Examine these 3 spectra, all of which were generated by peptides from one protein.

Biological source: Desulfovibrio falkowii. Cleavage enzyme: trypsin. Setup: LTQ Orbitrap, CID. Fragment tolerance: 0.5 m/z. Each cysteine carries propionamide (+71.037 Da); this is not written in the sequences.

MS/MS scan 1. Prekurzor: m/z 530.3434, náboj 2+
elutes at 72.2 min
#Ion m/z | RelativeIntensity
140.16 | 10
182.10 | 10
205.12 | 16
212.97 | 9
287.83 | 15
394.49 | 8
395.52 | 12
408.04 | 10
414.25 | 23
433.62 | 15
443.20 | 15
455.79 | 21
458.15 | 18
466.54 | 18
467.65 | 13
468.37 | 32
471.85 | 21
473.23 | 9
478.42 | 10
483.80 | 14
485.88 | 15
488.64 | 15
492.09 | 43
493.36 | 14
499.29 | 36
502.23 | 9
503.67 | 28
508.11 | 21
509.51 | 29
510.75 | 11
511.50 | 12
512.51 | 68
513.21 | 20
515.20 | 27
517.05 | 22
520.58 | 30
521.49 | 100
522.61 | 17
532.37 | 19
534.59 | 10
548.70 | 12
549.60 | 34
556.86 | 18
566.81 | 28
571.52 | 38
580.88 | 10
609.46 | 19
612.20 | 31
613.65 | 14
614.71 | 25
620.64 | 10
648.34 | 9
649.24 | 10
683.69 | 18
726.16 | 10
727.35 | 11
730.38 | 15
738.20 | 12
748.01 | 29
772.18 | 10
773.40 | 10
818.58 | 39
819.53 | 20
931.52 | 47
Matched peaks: {"y9++": 466.54, "b5": 499.29, "parent-H2O++": 521.49, "b6": 612.20, "y6": 648.34, "y8": 818.58, "y8 iso1": 819.53, "y9": 931.52}
Top hit: KLGISIISTK, probability 90%

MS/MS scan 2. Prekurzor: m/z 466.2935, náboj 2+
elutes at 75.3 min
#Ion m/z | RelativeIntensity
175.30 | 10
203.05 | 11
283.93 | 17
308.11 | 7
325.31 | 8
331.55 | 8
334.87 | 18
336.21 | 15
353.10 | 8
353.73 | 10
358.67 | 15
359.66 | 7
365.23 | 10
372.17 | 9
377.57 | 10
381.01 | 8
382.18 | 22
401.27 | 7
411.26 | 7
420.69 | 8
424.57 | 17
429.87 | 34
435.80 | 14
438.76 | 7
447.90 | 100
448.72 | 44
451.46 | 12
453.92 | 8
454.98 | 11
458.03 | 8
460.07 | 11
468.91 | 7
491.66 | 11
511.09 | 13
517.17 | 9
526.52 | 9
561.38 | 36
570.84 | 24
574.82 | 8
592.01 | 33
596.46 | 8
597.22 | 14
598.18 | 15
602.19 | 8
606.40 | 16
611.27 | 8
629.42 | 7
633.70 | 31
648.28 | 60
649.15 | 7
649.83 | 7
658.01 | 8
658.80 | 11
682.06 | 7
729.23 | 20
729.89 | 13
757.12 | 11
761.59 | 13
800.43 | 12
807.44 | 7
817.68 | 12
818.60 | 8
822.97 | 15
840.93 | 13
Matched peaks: {"b3": 283.93, "y3": 334.87, "b4-H2O": 353.10, "y4": 447.90, "y5": 561.38, "b6": 597.22, "y6": 648.28, "y6 iso1": 649.15}
Top hit: LGISIISTK, probability 99%

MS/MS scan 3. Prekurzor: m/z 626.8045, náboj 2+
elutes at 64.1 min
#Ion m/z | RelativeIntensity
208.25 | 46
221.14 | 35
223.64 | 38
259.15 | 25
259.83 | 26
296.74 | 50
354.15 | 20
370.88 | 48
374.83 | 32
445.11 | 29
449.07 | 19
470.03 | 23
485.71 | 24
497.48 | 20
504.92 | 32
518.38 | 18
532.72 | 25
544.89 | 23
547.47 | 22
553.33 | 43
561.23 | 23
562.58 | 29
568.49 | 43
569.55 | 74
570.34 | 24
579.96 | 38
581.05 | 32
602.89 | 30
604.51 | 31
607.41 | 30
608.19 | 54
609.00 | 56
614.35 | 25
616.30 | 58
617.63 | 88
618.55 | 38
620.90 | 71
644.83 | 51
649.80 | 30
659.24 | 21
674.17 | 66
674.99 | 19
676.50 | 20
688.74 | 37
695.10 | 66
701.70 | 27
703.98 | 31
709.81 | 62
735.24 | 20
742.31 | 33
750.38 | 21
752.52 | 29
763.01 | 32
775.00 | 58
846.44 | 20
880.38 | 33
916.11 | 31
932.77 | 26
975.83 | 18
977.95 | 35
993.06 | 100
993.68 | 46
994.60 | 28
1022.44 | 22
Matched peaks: {"b3 or y2": 259.83, "y8++ or b9++": 497.48, "y10++": 569.55, "b6": 616.30, "parent-H2O++": 617.63, "y6-NH3 or a7": 735.24, "y6": 752.52, "y7": 880.38, "y8": 993.68, "y8 iso1": 994.60}
Top hit: DSGIKDFDDLK, probability 99%

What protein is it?
Amino acid ABC transporter substrate-binding protein (Defa_07580, A0ABQ0E6N3).

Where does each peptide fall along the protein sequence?
DSGIKDFDDLK (142-152), KLGISIISTK (176-185), LGISIISTK (177-185).

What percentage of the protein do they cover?
7% coverage, from 21 of 302 residues.